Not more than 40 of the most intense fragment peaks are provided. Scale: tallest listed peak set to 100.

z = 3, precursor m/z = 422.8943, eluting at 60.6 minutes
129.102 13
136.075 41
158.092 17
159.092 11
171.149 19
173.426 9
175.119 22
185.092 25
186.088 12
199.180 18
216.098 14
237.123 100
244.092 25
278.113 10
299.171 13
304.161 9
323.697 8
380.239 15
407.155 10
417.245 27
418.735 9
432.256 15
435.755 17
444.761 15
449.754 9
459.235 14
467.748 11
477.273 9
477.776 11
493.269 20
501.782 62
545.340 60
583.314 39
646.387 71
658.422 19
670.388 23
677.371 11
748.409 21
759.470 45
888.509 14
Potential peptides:
  TYNEITKLER (prob. 99%)
Monoisotopic mass: 1265.6616 Da
Precursor error: -0.4 ppm
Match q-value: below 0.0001
Observed mass: 1265.661 Da
Residues whose order the peaks leave open: none
Peak annotations: {"136.075": "Imm-Y", "158.092": "y1-NH3", "175.119": "y1", "216.098": "int. NE-CO", "237.123": "a2", "244.092": "int. NE", "278.113": "int. YN", "304.161": "y2", "323.697": "y5++", "380.239": "y6++", "407.155": "int. YNE", "417.245": "y3", "435.755": "y7-H2O++", "444.761": "y7++", "493.269": "y8-NH3++", "501.782": "y8++", "545.340": "y4", "583.314": "y9++", "646.387": "y5", "759.470": "y6", "888.509": "y7"}

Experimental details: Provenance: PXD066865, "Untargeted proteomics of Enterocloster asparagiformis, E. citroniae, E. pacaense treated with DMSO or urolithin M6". The sample: material: cell lysate; treatment: vehicle (DMSO); time: 4 h. The digesting enzyme was trypsin. For these measurements the instrument was Orbitrap Fusion.